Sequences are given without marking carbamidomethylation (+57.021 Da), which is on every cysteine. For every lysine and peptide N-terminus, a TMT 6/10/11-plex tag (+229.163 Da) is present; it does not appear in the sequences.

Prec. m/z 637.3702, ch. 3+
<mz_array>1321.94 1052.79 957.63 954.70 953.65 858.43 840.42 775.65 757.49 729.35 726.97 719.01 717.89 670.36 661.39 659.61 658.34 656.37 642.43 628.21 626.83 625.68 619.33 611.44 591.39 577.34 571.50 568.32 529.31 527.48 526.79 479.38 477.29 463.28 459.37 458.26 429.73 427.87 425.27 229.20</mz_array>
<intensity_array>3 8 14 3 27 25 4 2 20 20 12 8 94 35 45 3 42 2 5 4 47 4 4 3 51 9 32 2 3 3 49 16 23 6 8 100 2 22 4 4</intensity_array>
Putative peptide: VSIIDPVVQ(deam)ASLPWR
Chance of being right: 0.99
Chemical formula: C86[13C]4H145N20[15N]O24 | Precursor mass error: +0.6 ppm | Bonds covered: 10 of 14 | From protein: NADH-dependent butanol dehydrogenase A (PAPYR_276, A0ABQ8UVA6) | Taxon: Paratrimastix pyriformis | Neutral mass: 1909.089 Da
Peak annotations:
427.87 → b6(2+)
429.73 → y7(2+)
458.26 → y3
459.37 → y3 isotope
477.29 → b7(2+)
479.38 → y8(2+)
526.79 → b8(2+)
568.32 → y10-18(2+)
571.50 → y4
577.34 → y10(2+)
591.39 → b9(2+)
626.83 → b10(2+)
642.43 → b4
658.34 → y5
661.39 → b11-18(2+)
670.36 → b11(2+)
717.89 → b12-18(2+)
726.97 → b12(2+)
729.35 → y6
757.49 → b5
775.65 → b13(2+)
840.42 → y7-18
858.43 → y7
953.65 → b7
954.70 → b7 isotope
957.63 → y8
1052.79 → b8

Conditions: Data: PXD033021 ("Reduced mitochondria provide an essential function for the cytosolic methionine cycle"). Taxonomy: Paratrimastix pyriformis. Sample conditions: material: cells; tmt channels: differential centrifugation subcellular fractions (LOPIT). Proteolysis: trypsin. The peptide ions were fragmented by CID; the mass spectrometer was Orbitrap Fusion. The fragment scans are low resolution (about ±0.5 m/z).